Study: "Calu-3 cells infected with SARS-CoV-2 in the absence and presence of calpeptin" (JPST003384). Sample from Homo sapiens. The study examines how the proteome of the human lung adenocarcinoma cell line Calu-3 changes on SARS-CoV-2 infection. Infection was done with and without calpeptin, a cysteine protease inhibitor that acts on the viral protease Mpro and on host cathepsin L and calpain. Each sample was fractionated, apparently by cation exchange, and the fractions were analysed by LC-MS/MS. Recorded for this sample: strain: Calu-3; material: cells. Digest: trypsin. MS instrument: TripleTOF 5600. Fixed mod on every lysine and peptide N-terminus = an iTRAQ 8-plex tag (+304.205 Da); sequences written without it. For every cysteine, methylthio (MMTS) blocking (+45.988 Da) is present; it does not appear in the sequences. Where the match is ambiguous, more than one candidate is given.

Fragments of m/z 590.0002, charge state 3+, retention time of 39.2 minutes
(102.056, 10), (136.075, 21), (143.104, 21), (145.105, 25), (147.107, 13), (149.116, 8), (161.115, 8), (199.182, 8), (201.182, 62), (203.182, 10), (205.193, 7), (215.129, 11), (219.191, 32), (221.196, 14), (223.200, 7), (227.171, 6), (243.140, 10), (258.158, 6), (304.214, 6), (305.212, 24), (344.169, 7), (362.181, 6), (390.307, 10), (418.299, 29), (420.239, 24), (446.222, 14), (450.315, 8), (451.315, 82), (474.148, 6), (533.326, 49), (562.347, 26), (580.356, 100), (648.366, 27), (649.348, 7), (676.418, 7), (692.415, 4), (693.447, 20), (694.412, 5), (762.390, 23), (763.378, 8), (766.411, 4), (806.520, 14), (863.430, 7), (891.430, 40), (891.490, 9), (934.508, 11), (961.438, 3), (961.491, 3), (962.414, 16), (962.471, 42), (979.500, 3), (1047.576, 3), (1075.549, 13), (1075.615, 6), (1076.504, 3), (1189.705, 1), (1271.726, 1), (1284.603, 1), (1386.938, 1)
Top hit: LDDNEALIEK 0.99
Modifications: only the fixed ones; Calculated monoisotopic mass: 1766.9876 Da; Matched intensity: 51%; Bond coverage: 8 of 9; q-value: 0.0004; Protein match: Signal recognition particle subunit SRP54 (SRP54, P61011); Position in protein: 312-321; Taxon: Homo sapiens; Precursor neutral mass: 1766.979 Da; Order taken from the database: D3-N4
Annotation: 102.056 = E immonium; 305.212 = intact tag; 390.307 = a1; 418.299 = b1; 451.315 = y1; 533.326 = b2; 562.347 = y2-H2O; 580.356 = y2; 676.418 = y3-NH3; 693.447 = y3; 762.390 = b4; 806.520 = y4; 891.430 = b5; 962.471 = b6; 1075.549 = b7